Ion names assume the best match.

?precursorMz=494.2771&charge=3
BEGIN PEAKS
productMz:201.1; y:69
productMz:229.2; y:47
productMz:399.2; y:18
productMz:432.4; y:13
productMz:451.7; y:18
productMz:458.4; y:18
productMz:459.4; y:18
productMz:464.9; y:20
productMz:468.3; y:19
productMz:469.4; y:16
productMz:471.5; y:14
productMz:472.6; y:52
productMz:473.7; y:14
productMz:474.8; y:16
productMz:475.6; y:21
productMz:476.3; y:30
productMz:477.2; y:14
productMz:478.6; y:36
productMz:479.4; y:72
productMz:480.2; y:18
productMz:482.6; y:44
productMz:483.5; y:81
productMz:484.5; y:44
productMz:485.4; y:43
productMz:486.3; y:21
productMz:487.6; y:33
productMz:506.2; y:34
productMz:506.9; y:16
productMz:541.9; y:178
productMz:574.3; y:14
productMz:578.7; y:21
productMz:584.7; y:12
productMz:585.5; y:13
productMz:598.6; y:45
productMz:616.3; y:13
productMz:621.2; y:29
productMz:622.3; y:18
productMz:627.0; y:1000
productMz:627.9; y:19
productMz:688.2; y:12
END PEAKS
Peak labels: a2+ at 201.1 | b2+ at 229.2 | y8++ at 506.2 | y9++ at 541.9 | y10++ at 598.6 | y11++ at 627.0
Plausible peptides:
1. DLGLAFEIPAH[Carbamidomethyl]IK	50%
2. DLGLAFE[Carbamidomethyl]IPAHIK	15%
3. other	35%
The site of the modification is ambiguous.
Measured neutral mass: 1479.809 Da

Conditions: Sample source (organism): Rattus norvegicus. Recorded for this sample: strain: A10 (ATCC CRL-1476); material: aortic vascular smooth muscle cells; medium: high glucose DMEM with 10% fetal bovine serum; treatment: rabbit serum control pull-down; extract: immunoprecipitate eluate. The peptides result from digestion with trypsin. MS2 spectra: CID, acquired on LTQ Orbitrap Elite. Fragment masses are of low resolution, good to about 0.5 m/z.